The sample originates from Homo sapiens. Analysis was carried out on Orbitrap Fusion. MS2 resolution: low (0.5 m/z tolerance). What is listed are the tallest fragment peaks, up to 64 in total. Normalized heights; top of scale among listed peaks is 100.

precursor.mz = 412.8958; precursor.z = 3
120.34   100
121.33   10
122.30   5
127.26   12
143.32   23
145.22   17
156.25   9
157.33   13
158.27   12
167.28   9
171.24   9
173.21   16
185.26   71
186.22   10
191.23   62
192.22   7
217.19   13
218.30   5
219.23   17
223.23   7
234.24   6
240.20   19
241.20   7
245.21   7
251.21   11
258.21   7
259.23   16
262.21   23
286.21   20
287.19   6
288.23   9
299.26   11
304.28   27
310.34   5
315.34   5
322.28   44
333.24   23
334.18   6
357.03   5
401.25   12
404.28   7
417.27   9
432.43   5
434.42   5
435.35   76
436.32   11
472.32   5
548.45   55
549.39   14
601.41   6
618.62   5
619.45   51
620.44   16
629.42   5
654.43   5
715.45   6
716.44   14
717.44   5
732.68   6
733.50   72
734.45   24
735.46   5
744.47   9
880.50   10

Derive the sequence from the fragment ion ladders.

The precursor has m/z 412.8958 and charge 3+, which gives a neutral mass of 1235.666 Da.

Start at 19.018 (water plus a proton) and follow the y series from the C-terminus:
y ion 185.26: +166.24 = a stretch that the mass alone does not identify
y ion 322.28: +137.02 = H
y ion 435.35: +113.07 = L/I
y ion 548.45: +113.10 = L/I
y ion 619.45: +71.00 = A
y ion 733.50: +114.05 = N
y ion 880.50: +147.00 = F
Final y -> MH+: 356.17 = a stretch that the mass alone does not identify

Starting from a proton (1.007), the b series reads from the N-terminus:
b2 173.21: +172.20 = possibly A + T, or D + G (order not shown)
b3 286.21: +113.00 = L/I

Joining the ladders at b 286.21 and y 880.50: 70.97 = A

Reading, N- to C-terminus: [172.20 Da]LAFNALLH[166.24 Da] (unresolved stretches are given as masses). Mass does not tell L from I, so L stands for either.

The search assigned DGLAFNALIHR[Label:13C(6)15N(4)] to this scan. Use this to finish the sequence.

The gap of 172.20 is DG, calculated 172.048.
The gap of 166.24 is R[Label:13C(6)15N(4)], calculated 166.109.
Peptide mass: 1235.665 Da (calculated).

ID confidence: 99%
Fragment ions:
120.34  imm. F
145.22  a2
167.28  y1-H2O
173.21  b2
185.26  y1
258.21  a3
286.21  b3
304.28  y2-H2O
310.34  y5 2+
322.28  y2
417.27  y3-H2O
435.35  y3
436.32  y3 iso1
548.45  y4
549.39  y4 iso1
619.45  y5
620.44  y5 iso1
716.44  y6-NH3
717.44  y6-NH3 iso1
733.50  y6
734.45  y6 iso1
880.50  y7